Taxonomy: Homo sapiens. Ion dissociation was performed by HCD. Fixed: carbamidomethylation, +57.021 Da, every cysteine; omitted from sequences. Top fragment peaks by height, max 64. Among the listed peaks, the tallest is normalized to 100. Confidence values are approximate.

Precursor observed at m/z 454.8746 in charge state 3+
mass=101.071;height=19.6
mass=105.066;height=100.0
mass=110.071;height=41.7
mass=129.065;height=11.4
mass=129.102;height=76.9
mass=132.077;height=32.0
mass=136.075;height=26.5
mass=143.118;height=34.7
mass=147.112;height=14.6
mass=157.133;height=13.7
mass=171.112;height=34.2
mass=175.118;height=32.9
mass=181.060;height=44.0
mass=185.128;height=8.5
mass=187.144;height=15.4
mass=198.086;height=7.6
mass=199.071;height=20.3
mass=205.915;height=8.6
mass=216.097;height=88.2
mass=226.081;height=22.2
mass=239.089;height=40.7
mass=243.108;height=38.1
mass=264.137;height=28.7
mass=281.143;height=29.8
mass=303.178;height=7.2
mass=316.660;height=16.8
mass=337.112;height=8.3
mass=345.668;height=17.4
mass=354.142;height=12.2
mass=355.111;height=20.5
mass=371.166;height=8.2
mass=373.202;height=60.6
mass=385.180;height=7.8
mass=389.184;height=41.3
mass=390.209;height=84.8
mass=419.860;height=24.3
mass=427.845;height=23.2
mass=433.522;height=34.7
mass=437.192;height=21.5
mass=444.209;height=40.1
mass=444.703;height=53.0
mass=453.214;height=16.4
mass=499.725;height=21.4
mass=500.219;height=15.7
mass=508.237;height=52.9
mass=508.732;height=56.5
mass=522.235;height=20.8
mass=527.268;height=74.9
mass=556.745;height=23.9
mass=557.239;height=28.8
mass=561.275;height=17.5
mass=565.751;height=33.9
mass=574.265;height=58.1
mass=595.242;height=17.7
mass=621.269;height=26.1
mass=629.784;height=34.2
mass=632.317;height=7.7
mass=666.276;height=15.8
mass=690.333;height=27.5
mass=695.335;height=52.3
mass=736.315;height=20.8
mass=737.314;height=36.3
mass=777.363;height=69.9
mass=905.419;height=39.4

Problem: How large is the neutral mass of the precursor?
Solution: Applying (m/z − 1.00728) × 3 yields 1361.602 Da.

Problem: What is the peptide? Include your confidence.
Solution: SQNQQSYHSQR - very high, 99%

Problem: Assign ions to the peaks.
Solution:
101.071 → Imm-Q
110.071 → Imm-H
136.075 → Imm-Y
175.118 → y1
198.086 → b2-H2O
199.071 → b2-NH3
216.097 → b2
243.108 → int. QN
264.137 → y4²⁺
303.178 → y2
345.668 → y5²⁺
371.166 → int. QNQ
389.184 → y6²⁺
390.209 → y3
444.209 → y7-H2O²⁺
444.703 → y7-NH3²⁺
453.214 → y7²⁺
508.237 → y8-H2O²⁺
508.732 → y8-NH3²⁺
527.268 → y4
565.751 → y9-NH3²⁺
574.265 → y9²⁺
629.784 → y10-NH3²⁺
690.333 → y5
777.363 → y6
905.419 → y7

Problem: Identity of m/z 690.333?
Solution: m/z 690.333, ion y5, the last 5 residues (YHSQR), charge 1+.

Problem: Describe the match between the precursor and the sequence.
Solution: Since the calculated m/z is 454.8764, the error works out to -3.9 ppm.